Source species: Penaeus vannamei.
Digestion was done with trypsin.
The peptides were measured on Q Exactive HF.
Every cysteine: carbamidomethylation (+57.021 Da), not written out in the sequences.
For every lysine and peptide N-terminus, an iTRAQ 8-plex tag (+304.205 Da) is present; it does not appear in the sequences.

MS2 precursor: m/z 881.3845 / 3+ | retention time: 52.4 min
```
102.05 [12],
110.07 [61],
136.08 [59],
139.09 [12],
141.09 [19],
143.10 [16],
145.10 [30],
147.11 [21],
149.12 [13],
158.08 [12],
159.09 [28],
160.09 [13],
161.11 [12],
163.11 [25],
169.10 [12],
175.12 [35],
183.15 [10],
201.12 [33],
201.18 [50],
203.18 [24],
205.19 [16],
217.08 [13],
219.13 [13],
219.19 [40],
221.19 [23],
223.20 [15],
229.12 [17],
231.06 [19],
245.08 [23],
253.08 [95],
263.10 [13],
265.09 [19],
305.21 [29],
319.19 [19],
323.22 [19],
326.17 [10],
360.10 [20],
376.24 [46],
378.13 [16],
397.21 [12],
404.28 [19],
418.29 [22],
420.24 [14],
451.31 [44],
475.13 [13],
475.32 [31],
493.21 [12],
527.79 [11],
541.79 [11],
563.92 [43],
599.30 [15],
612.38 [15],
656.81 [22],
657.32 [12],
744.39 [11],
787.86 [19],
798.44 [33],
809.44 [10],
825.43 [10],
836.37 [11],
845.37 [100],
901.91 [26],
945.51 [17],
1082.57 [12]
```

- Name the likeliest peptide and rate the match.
  AVHADFHN(+0.98)DFDDLFDDEDLS
Probability correct: 99%

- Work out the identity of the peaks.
  102.05 = immonium E | 110.07 = immonium H | 201.12 = y2-H2O | 219.13 = y2 | 360.10 = internal DDE | 376.24 = b1 | 378.13 = internal N(+0.98)DF | 475.13 = internal DDED | 475.32 = b2 | 541.79 = b7²⁺ | 599.30 = b8²⁺ | 612.38 = b3 | 656.81 = b9²⁺ | 787.86 = b11²⁺ | 798.44 = b5 | 836.37 = b12-H2O²⁺ | 845.37 = b12²⁺ | 901.91 = b13²⁺ | 945.51 = b6 | 1082.57 = b7

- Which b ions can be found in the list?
  b1, b2, b3, b5, b6, b7, b8, b9, b11, b12 and b13.

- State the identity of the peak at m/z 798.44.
  The signal at m/z 798.44 corresponds to b5, namely the first 5 residues (AVHAD), charge 1+.